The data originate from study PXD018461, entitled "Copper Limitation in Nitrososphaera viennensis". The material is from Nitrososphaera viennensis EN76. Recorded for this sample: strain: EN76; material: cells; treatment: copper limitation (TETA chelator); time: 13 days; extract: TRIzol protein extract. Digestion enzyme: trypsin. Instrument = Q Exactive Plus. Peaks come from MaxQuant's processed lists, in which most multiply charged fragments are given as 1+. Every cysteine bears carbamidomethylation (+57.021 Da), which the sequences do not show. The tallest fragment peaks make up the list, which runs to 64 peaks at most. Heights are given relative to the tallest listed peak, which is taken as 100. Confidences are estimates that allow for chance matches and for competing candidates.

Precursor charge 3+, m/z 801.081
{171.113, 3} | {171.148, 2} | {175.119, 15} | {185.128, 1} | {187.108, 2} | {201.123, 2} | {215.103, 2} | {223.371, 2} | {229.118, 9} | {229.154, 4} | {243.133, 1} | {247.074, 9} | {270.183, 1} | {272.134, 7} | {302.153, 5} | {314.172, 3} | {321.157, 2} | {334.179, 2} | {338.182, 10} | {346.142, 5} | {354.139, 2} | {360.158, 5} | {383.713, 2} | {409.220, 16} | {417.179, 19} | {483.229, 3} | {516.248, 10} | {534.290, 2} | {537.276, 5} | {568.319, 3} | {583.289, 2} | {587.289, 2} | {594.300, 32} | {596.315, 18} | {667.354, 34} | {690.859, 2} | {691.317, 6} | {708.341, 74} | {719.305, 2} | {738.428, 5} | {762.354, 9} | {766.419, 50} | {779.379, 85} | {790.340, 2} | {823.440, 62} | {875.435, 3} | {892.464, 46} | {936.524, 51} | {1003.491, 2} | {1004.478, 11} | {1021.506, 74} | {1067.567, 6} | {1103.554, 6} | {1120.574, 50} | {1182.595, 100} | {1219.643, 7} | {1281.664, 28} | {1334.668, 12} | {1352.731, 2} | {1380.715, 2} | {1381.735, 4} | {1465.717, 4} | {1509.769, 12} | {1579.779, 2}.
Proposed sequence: RDPNLAVGLMDVVELANGQAYR (0.99)
Formula: C103H169N31O33S
Calculated monoisotopic mass: 2400.2220 Da
Intensity explained: 96%
Bond coverage: 19 of 21
From protein: Small ribosomal subunit protein eS4 (rps4e, A0A060HNA0)
Location: 79-100
Species: Nitrososphaera viennensis
Neutral mass: 2400.221 Da
Stretches of unproven order: R1-D2, P3-N4
Explained peaks: AV internal at 171.11; y1 at 175.12; LA internal at 185.13; DV-CO internal at 187.11; VE-CO internal at 201.12; DV internal at 215.10; VE internal at 229.12; EL internal at 243.13; MD internal at 247.07; VGL internal at 270.18; b2 at 272.13; GLM internal at 302.15; DVV internal at 314.17; y2-NH3 at 321.16; b6++ at 334.18; y2 at 338.18; MDV internal at 346.14; LMD internal at 360.16; b7++ at 383.71; y3 at 409.22; GLMD internal at 417.18; b4 at 483.23; b10++ at 534.29; y4 at 537.28; a5 at 568.32; b11-NH3++ at 583.29; y5 at 594.30; b5 at 596.32; b6 at 667.35; y6-NH3 at 691.32; y6 at 708.34; a7 at 738.43; y7-NH3 at 762.35; b7 at 766.42; y7 at 779.38; b8 at 823.44; y8-NH3 at 875.44; y8 at 892.46; b9 at 936.52; y9-H2O at 1003.49; y9-NH3 at 1004.48; y9 at 1021.51; b10 at 1067.57; y10-NH3 at 1103.55; y10 at 1120.57; b11 at 1182.60; y11 at 1219.64; b12 at 1281.66; y12 at 1334.67; a13 at 1352.73; b13 at 1380.72; y13 at 1465.72; b14 at 1509.77